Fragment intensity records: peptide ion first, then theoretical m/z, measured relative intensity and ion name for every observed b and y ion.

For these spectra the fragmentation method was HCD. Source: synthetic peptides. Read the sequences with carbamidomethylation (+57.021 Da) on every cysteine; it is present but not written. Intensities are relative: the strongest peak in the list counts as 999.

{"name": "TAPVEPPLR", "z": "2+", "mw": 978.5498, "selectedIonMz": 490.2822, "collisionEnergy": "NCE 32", "Mz": [173.092,175.119,241.658,270.145,288.203,355.713,369.213,385.256,404.240,439.758,482.309,498.256,611.351,710.420,807.472,878.509], "I": [105,44,31,18,6,3,6,35,660,13,999,3,588,238,287,1], "ann": ["b2","y1","y4(2+)","b3","y2","y6(2+)","b4","y3","y7(2+)","y8(2+)","y4","b5","y5","y6","y7","y8"]}

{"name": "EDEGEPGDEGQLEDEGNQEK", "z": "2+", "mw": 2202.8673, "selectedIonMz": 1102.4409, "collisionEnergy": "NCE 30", "Mz": [147.113,245.077,276.155,374.119,404.214,431.141,518.257,560.183,575.278,704.321,714.258,774.326,819.348,822.853,948.391,1061.475,1189.533,1246.555,1375.597,1490.624,1547.646,1644.698], "I": [27,54,39,54,29,37,33,50,100,110,33,33,112,999,128,158,30,197,87,86,40,318], "ann": ["y1","b2","y2","b3","y3","b4","y4","b5","y5","y6","b7","y14(2+)","y7","y15(2+)","y8","y9","y10","y11","y12","y13","y14","y15"]}

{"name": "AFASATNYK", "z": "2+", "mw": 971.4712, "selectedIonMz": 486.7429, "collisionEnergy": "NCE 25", "Mz": [147.113,219.113,290.150,298.656,310.176,342.172,377.182,377.690,424.219,448.219,451.224,525.267,549.267,596.304,683.336,754.373,901.441], "I": [8,522,96,2,21,5,18,24,26,6,49,72,1,119,436,999,22], "ann": ["y1","b2","b3","y5(2+)","y2","y6(2+)","b4","y7(2+)","y3","b5","y8(2+)","y4","b6","y5","y6","y7","y8"]}

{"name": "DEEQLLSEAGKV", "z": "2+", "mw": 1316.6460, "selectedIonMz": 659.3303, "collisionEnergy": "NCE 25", "Mz": [118.086,245.077,246.181,303.203,374.119,374.240,408.745,472.774,502.178,503.282,537.295,590.314,600.791,601.817,615.262,703.398,728.346,815.378,816.483,944.541,1015.458,1072.479,1073.584,1200.574], "I": [62,601,123,282,370,299,10,29,425,206,105,999,42,9,536,869,284,70,539,299,54,34,217,12], "ann": ["y1","b2","y2","y3","b3","y4","y8(2+)","y9(2+)","b4","y5","y10(2+)","y6","b11(2+)","y11(2+)","b5","y7","b6","b7","y8","y9","b9","b10","y10","b11"]}

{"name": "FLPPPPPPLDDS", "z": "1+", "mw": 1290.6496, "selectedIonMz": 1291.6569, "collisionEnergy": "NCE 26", "Mz": [261.160,455.265,546.241,552.318,643.293,649.371,740.346,746.424,837.399,934.452,1031.504,1144.589], "I": [3,18,6,23,103,19,133,6,902,179,999,5], "ann": ["b2","b4","y5","b5","y6","b6","y7","b7","y8","y9","y10","y11"]}

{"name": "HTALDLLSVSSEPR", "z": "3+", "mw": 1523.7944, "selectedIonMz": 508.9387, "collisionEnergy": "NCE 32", "Mz": [175.119,239.114,272.172,326.177,381.193,382.719,401.214,423.235,426.235,475.769,488.246,519.285,538.262,575.278,608.333,651.346,674.347,761.379,764.430,851.462], "I": [218,90,364,51,42,69,72,56,82,39,275,49,392,999,45,626,257,533,131,90], "ann": ["y1","b2","y2","b6(2+)","y7(2+)","b7(2+)","y3","b4","b8(2+)","b9(2+)","y4","b10(2+)","b5","y5","y11(2+)","b6","y6","y7","b7","b8"]}

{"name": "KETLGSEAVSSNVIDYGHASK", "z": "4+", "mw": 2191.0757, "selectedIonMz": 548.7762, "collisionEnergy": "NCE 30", "Mz": [147.113,234.145,258.145,305.182,331.666,359.193,373.190,389.180,408.709,442.241,445.722,458.243,459.565,472.277,495.256,499.262,501.759,529.298,552.278,595.794,602.296,616.330,639.310,651.830,662.326,688.844,724.362,745.373,777.353,816.410,890.437,915.478,989.505,1002.510,1103.548,1190.580,1277.612], "I": [193,140,118,124,80,94,119,157,153,155,215,61,57,117,145,239,44,194,204,310,50,257,999,33,387,361,235,778,761,845,907,117,162,29,64,37,48], "ann": ["y1","y2","b2","y3","y6(2+)","b3","b7(2+)","y7(2+)","b8(2+)","y4","y8(2+)","b9(2+)","y13(3+)","b4","y9(2+)","y5","b10(2+)","b5","y10(2+)","y11(2+)","b12(2+)","b6","y12(2+)","b13(2+)","y6","y13(2+)","y14(2+)","b7","y7","b8","y8","b9","y9","b10","y10","y11","y12"]}

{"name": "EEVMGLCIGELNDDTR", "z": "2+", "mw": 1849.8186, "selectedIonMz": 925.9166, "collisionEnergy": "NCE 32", "Mz": [175.119,259.092,276.167,358.161,391.194,489.201,506.221,546.223,596.767,620.263,659.307,733.348,747.340,819.338,862.390,919.412,932.422,1032.496,1192.526,1305.610,1345.613,1362.632,1493.672,1592.741], "I": [77,520,548,242,149,24,42,45,26,144,56,242,12,19,128,999,19,415,800,199,28,681,288,47], "ann": ["y1","b2","y2","b3","y3","b4","y4","b5","y10(2+)","y5","b6","y6","y13(2+)","b7","y7","y8","b8","y9","y10","y11","b12","y12","y13","y14"]}

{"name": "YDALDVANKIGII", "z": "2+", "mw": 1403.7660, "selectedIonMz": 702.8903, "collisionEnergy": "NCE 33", "Mz": [132.102,245.186,279.098,302.207,350.135,463.219,543.386,578.246,657.429,677.314,728.466,748.351,827.535,942.562,990.489,1055.646,1126.683,1160.595,1241.710,1273.679], "I": [145,83,999,35,844,52,93,146,139,45,311,54,117,245,42,71,50,230,56,57], "ann": ["y1","y2","b2","y3","b3","b4","y5","b5","y6","b6","y7","b7","y8","y9","b9","y10","y11","b11","y12","b12"]}

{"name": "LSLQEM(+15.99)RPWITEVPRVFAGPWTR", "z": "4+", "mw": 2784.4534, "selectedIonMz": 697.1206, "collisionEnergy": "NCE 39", "Mz": [175.119,201.123,276.167,344.182,429.244,559.299,593.828,616.320,635.834,643.362,687.357,690.046,707.883,758.407,775.412,814.949,824.758,834.426,862.453,871.121,891.464,907.989,933.494,956.515], "I": [999,777,95,56,59,48,250,208,60,993,211,79,174,538,107,247,103,359,125,443,155,131,295,731], "ann": ["y1","b2","y2","y6(2+)","y11(3+)","y4","y10(2+)","y5","b10(2+)","y11(2+)","y6","y17(3+)","y12(2+)","y13(2+)","b20(3+)","y14(2+)","y20(3+)","y7","y21(3+)","b22(3+)","y22(3+)","y15(2+)","y8","y16(2+)"]}

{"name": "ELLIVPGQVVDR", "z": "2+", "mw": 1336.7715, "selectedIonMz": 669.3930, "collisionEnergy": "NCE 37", "Mz": [175.119,243.134,290.146,337.185,356.218,385.711,389.214,435.246,469.302,488.283,616.341,673.363,770.416,869.484,982.568,1095.652], "I": [234,542,20,3,337,71,18,7,44,21,16,68,999,310,174,57], "ann": ["y1","b2","y2","y6(2+)","b3","y7(2+)","y3","y8(2+)","b4","y4","y5","y6","y7","y8","y9","y10"]}

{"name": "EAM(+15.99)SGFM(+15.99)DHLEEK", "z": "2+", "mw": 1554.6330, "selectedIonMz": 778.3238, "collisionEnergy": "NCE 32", "Mz": [147.113,201.087,276.155,348.122,405.198,459.205,518.282,532.740,561.250,604.766,655.341,678.284,713.802,770.368,917.403,1038.366,1064.472,1121.493,1208.525], "I": [639,316,819,474,429,88,557,153,249,382,651,317,138,481,433,105,333,574,999], "ann": ["y1","b2","y2","b3","y3","y7(2+)","y4","y8(2+)","y9(2+)","y10(2+)","y5","y11(2+)","y12(2+)","y6","y7","b9","y8","y9","y10"]}

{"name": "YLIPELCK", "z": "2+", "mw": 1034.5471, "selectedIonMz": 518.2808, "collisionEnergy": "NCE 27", "Mz": [147.113,277.155,307.143,323.665,380.207,390.239,420.228,549.270,616.334,646.323,729.418,759.407,872.491], "I": [7,798,58,88,76,51,63,23,1,999,1,318,34], "ann": ["y1","b2","y2","y5(2+)","y6(2+)","b3","y3","y4","b5","y5","b6","y6","y7"]}